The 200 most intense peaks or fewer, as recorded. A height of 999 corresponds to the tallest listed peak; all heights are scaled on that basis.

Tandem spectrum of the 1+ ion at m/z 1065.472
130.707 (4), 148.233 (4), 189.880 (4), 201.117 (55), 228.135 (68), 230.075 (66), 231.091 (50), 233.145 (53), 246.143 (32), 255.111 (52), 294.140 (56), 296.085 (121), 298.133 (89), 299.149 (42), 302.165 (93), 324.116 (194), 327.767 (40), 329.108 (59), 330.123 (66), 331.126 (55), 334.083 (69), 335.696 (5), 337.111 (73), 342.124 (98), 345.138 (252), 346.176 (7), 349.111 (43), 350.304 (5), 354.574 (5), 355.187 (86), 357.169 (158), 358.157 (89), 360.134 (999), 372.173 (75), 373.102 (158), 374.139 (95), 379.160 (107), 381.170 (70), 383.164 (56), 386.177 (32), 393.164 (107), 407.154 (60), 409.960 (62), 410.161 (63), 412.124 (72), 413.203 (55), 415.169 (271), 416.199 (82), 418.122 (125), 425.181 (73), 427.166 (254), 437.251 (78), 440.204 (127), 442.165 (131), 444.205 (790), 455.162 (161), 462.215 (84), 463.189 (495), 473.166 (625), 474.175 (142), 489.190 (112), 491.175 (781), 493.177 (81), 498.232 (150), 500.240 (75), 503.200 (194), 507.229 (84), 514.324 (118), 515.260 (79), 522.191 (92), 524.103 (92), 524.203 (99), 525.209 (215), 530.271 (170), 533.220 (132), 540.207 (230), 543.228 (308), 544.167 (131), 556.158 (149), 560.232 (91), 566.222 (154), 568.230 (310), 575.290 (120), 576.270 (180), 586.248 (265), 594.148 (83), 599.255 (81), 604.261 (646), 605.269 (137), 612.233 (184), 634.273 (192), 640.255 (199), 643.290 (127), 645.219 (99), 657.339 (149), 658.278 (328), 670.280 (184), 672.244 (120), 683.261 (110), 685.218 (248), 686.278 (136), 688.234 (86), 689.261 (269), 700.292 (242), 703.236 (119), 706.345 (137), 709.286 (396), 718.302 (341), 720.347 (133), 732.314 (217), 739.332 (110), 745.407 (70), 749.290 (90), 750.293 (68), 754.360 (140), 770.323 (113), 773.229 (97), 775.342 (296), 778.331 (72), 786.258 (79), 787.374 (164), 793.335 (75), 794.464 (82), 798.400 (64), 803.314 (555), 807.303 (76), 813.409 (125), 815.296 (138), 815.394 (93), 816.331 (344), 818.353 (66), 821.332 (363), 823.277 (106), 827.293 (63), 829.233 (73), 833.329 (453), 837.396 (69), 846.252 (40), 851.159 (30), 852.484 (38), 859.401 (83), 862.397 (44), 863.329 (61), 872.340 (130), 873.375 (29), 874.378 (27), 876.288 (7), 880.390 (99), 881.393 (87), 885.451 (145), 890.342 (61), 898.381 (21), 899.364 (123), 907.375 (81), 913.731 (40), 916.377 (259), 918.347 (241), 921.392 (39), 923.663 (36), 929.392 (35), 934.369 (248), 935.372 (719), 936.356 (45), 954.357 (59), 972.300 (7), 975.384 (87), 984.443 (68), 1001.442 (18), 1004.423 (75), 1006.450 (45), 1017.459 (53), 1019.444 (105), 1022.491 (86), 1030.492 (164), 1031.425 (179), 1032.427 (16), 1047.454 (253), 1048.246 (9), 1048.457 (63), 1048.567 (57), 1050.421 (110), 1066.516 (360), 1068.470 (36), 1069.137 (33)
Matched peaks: 233.145: y2+, 462.215: y4+, 575.290: y5+, 706.345: y6+, 231.091: b2+, 360.134: b3+, 491.175: b4+, 604.261: b5+, 718.302: b6+, 833.329: b7+, 934.369: b8+, 444.205: y4-H2O+, 818.353: y7-NH3+, 473.166: b4-H2O+, 586.248: b5-H2O+, 700.292: b6-H2O+, 916.377: b8-H2O+, 576.270: a5+, 1047.454: parent-H2O+, 331.126: NDT internal, 474.175: b4-H2O+ iso1, 605.269: b5+ iso1, 1048.457: parent-H2O+ iso1
Peptide call: TEEMINDTL, near certain, 99%
Mods: none | Calculated monoisotopic mass: 1064.4696 Da | Bonds covered: 7 of 8 | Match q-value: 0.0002 | Residues whose order the peaks leave open: T1-E2

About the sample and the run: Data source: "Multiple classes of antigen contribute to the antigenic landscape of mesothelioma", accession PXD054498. The sample was taken from Homo sapiens. Experimental condition: material: pleural effusion cells; clinical group: epithelioid malignant pleural mesothelioma; extract: HLA class I peptides (W6/32 immunoprecipitation). Measurement was carried out with no protease digestion. The data come from Bruker Daltonics timsTOF series.